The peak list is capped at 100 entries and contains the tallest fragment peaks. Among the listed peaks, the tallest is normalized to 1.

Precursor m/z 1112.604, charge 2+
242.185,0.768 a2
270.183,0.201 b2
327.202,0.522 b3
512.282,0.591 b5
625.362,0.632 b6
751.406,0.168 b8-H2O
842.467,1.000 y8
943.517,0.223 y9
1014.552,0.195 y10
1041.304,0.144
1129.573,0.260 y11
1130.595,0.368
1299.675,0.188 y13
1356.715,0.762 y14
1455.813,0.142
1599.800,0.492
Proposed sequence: [+57.0215]-LVGANLGSVGAVDATPAANTQIK
Confidence: uncertain, 40%

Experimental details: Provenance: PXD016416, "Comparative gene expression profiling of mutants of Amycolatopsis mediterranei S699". Species sampled: Amycolatopsis mediterranei S699. The enzyme used for digestion was trypsin. The instrument in this experiment was Q Exactive.